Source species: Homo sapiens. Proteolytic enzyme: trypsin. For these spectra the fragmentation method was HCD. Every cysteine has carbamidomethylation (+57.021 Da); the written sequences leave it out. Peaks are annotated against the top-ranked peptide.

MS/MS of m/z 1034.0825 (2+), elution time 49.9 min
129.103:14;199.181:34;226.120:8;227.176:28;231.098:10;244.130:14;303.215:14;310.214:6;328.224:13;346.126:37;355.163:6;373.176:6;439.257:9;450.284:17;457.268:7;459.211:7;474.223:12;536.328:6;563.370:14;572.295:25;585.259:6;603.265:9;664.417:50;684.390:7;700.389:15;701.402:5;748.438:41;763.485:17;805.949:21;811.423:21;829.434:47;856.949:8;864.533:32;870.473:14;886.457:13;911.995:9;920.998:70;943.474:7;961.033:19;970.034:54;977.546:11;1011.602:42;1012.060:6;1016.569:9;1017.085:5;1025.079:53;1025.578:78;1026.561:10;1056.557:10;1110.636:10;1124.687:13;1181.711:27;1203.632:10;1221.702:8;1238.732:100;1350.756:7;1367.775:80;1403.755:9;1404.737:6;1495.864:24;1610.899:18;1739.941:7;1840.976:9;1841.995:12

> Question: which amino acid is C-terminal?
It is lysine (K).

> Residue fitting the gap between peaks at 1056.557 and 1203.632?
Here the gap is 147.075, a match for phenylalanine (F) with its residue mass of 147.068.

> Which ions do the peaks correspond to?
{"303.215": "y2 +RK", "450.284": "y3 +F", "563.370": "y4 +L", "664.417": "y5 +T", "763.485": "y6 +V", "864.533": "y7 +T", "1011.602": "y8 +F", "1124.687": "y9 +L", "1181.711": "y10 +G", "1238.732": "y11 +G", "1367.775": "y12 +E", "684.390": "y12++", "1495.864": "y13 +K", "748.438": "y13++", "1610.899": "y14 +D", "805.949": "y14++", "1739.941": "y15 +E", "870.473": "y15++", "1840.976": "y16 +T", "920.998": "y16++", "977.546": "y17++ +I", "227.176": "b2 +LI", "328.224": "b3 +T", "457.268": "b4 +E", "572.295": "b5 +D", "700.389": "b6 +K", "829.434": "b7 +E", "886.457": "b8 +G", "943.474": "b9 +G", "1056.557": "b10 +L", "1203.632": "b11 +F", "1403.755": "b13 +TV", "961.033": "b17++", "129.103": "y1-H2O", "1221.702": "y11-NH3", "1350.756": "y12-NH3", "911.995": "y16-H2O++", "310.214": "b3-H2O", "439.257": "b4-H2O", "811.423": "b7-H2O", "199.181": "a2", "1025.079": "parent-H2O++", "1025.578": "parent-NH3++", "231.098": "int TE", "244.130": "int DK", "346.126": "int TED", "355.163": "int EDK-H2O", "373.176": "int EDK", "459.211": "int ITED", "474.223": "int TEDK", "1841.995": "y16 iso1"}

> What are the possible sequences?
LITEDKEGGLFTVTLFRK (prob. 99%)

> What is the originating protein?
V-type proton ATPase subunit C 2 (ATP6V1C2, Q8NEY4), residues 214 to 231.

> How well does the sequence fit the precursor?
By calculation the m/z is 1034.0779, which means an error of +4.5 ppm.

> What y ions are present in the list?
y2, y3, y4, y5, y6, y7, y8, y9, y10, y11, y12, y13, y14, y15, y16 and y17.

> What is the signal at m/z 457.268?
m/z 457.268 is labelled b4, which refers to the first 4 residues (LITE), charge 1+.